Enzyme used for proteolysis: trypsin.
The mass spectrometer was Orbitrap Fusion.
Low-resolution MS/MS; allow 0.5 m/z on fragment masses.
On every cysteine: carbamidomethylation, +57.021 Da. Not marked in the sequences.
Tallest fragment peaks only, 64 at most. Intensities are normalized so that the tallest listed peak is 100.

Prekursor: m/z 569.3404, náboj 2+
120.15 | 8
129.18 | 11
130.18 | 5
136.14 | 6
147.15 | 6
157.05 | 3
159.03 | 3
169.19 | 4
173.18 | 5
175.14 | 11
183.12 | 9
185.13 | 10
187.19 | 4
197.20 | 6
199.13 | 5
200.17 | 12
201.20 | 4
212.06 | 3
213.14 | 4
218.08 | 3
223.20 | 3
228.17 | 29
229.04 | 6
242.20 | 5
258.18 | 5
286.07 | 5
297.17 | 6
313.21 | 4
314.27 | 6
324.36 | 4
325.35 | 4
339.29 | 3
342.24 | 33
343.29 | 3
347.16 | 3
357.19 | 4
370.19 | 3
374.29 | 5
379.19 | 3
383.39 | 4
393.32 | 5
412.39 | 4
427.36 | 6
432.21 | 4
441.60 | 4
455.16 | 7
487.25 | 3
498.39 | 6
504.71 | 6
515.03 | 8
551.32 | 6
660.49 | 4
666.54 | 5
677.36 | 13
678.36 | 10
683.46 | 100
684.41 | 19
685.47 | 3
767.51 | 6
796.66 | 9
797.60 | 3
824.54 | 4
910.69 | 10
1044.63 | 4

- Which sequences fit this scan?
    LNNIPVIAQR (firm, 99%)

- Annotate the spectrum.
  y1 = 175.14; a2 = 200.17; b2 = 228.17; a3 = 314.27; b3 = 342.24; y3-NH3 = 357.19; y3 = 374.29; a4 = 427.36; y4 = 487.25; y6 = 683.46; y6 isotope = 684.41; y7 = 796.66; y7 isotope = 797.60; y8 = 910.69

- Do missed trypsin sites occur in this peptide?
  It has none.

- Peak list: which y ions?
  y1, y3, y4, y6, y7 and y8.